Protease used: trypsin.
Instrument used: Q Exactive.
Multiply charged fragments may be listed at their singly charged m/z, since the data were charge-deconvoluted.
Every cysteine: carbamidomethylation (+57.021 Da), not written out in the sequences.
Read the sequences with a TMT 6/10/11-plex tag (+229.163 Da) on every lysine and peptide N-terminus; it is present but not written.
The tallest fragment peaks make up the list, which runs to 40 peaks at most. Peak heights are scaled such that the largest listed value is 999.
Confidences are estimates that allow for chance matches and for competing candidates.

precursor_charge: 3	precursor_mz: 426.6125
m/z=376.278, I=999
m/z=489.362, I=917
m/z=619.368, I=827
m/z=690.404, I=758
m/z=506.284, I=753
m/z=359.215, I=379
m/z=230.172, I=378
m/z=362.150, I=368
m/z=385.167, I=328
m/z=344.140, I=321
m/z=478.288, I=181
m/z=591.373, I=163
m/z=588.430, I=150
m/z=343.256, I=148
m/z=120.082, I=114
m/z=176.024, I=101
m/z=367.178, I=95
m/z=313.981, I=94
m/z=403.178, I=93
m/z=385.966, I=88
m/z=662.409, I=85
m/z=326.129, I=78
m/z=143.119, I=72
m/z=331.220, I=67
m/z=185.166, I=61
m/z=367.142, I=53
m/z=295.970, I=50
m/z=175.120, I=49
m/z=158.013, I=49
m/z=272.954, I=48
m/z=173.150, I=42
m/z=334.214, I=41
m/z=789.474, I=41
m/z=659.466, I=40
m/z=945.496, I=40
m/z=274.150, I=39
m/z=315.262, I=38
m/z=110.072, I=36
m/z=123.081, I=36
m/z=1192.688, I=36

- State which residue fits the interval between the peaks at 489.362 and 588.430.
  With a residue mass of 99.068, valine (V) matches the gap of 99.068.

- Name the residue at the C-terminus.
  Lysine (K)

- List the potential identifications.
  EFLAVLK (99%)

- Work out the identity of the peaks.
  y_1 at 376.278 | y_2 at 489.362 | y_3 at 588.430 | y_4 at 659.466 | b_1 at 359.215 | b_2 at 506.284 | b_3 at 619.368 | b_4 at 690.404 | b_5 at 789.474 | a_1 at 331.220 | a_2 at 478.288 | a_3 at 591.373 | a_4 at 662.409 | Imm-F at 120.082 | whole tag at 230.172

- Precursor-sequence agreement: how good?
  The deviation from the calculated m/z of 426.6126 is -0.3 ppm.

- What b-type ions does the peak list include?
  b1, b2, b3, b4 and b5.

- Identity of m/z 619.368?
  The ion observed at m/z 619.368 is b_3. It represents the first 3 residues (EFL), charge 1+.